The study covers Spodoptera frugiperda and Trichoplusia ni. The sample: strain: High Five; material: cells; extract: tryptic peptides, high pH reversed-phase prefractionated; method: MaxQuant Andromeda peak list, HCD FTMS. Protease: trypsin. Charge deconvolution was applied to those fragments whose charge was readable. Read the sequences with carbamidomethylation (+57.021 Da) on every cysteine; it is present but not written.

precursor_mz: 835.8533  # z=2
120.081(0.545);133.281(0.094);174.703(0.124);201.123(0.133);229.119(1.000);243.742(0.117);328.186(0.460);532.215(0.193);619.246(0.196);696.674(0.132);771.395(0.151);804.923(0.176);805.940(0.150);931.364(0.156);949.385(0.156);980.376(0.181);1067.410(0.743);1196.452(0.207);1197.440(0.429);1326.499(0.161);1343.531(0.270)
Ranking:
- LDVFESMETSHFND - 99%
Modified residues: none
Molecular formula: C72H103N17O27S
Calculated monoisotopic mass: 1669.6930 Da
Matched intensity: 71%
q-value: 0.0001
Source protein: Uncharacterized protein C05D11.1-like (LOC113501061, A0A7E5WAX2)
Protein positions: 991-1004
Protein's organism: Trichoplusia ni
Neutral mass: 1669.692 Da
Order not fixed by the main ion series: L1-D2, M7-T9, H11-D14
Identified fragments:
229.119,b2
1067.410,y9
120.081,imm(F)
328.186,b3
1343.531,y11
1196.452,y10
619.246,y5
532.215,y4
980.376,y8
1326.499,y11-17
201.123,a2